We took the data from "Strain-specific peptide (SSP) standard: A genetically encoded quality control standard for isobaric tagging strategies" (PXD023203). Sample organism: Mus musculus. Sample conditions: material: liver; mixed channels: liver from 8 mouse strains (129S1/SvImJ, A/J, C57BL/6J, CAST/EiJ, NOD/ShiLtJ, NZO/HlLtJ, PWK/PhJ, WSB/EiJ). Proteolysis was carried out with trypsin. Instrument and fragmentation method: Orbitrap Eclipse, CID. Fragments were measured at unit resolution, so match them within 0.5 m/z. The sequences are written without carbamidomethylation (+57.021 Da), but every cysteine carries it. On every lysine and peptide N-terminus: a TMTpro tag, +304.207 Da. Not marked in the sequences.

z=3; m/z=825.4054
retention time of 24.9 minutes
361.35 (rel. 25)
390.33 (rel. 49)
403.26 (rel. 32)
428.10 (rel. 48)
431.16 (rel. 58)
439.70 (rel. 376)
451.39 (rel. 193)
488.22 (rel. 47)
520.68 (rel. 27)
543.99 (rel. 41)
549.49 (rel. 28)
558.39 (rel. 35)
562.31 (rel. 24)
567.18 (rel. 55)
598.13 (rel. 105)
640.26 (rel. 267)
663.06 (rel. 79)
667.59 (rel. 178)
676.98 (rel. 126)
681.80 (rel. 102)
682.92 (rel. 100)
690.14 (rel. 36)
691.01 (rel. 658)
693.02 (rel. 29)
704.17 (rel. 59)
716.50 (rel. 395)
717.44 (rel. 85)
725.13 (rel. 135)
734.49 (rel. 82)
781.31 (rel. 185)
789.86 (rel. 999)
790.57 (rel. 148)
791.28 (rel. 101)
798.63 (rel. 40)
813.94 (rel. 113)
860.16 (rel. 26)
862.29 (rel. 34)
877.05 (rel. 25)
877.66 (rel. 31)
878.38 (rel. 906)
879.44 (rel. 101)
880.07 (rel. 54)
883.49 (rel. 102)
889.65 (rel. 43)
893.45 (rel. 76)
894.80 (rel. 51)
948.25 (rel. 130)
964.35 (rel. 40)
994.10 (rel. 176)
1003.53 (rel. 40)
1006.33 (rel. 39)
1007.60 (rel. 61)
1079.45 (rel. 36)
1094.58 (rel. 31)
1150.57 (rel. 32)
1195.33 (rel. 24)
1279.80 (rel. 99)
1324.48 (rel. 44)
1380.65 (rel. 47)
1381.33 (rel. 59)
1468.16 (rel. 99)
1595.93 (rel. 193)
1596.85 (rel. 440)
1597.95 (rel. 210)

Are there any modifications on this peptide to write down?
No modification to report.

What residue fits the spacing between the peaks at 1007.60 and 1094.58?
That is a gap of 86.98, so it matches serine (S) (residue mass 87.03).

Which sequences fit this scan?
ESGDTVQEETSEPNSEK
Est. probability: 0.99
Other contenders: none

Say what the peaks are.
- 439.70: y5^2
- 451.39: y1
- 640.26: b9^2
- 663.06: y9^2
- 667.59: y3
- 681.80: b10-H2O^2
- 691.01: b10^2
- 734.49: b11^2
- 781.31: y4
- 789.86: b12-H2O^2
- 791.28: y11^2
- 878.38: y5
- 879.44: y5+i
- 893.45: b6
- 948.25: b15^2
- 1007.60: y6
- 1094.58: y7
- 1150.57: b8
- 1279.80: b9
- 1380.65: b10
- 1596.85: b12
- 1597.95: b12+i

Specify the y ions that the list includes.
y1, y3, y4, y5, y6, y7, y9 and y11.